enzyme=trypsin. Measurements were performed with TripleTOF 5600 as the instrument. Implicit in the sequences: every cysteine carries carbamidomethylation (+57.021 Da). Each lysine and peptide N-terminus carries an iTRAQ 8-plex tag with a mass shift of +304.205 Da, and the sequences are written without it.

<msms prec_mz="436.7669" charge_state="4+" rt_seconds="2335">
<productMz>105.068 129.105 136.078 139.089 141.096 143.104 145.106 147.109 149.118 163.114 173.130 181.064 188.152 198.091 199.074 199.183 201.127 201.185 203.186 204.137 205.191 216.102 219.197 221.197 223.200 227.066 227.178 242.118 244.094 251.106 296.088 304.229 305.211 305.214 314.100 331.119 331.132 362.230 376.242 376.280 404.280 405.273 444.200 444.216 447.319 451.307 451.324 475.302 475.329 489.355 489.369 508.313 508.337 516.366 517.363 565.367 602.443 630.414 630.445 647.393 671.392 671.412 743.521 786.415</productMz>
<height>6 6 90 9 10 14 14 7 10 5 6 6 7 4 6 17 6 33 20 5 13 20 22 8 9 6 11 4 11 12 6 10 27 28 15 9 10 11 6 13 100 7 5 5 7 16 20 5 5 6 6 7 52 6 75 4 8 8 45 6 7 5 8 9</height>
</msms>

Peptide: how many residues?
Length: 10 residues.

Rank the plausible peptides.
VLLLSQDYGK (0.99)

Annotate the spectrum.
136.078 imm Y, 305.211 tag ion, 376.280 a1, 404.280 b1, 451.324 y1, 489.369 a2, 508.337 y2, 517.363 b2, 602.443 a3, 630.445 b3, 671.412 y3, 743.521 b4, 786.415 y4